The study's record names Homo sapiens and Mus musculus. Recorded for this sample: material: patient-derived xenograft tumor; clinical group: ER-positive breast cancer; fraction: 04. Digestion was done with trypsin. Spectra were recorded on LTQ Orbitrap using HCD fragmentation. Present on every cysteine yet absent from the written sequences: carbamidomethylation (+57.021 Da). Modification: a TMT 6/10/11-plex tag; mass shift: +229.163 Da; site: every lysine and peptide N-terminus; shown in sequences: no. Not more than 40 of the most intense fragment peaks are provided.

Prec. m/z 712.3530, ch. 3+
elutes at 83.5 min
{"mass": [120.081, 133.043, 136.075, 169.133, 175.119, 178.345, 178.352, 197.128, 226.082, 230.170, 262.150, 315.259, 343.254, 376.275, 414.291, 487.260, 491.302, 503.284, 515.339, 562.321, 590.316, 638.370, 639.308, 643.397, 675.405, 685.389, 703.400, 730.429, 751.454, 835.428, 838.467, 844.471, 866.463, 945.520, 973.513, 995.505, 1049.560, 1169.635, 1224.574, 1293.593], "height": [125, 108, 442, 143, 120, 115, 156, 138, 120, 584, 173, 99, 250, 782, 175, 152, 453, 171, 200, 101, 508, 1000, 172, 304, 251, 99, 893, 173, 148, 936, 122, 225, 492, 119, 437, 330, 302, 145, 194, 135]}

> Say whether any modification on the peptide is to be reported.
None to report.

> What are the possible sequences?
* LCSLYENDCIFDK 0.99

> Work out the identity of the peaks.
120.081 (immonium F), 133.043 (immonium C(cam)), 136.075 (immonium Y), 230.170 (whole tag), 315.259 (a1), 343.254 (b1), 376.275 (y1), 491.302 (y2), 503.284 (b2), 562.321 (a3), 590.316 (b3), 638.370 (y3), 675.405 (a4), 685.389 (b4-H2O), 703.400 (b4), 751.454 (y4), 838.467 (a5), 866.463 (b5), 995.505 (b6), 1224.574 (b8)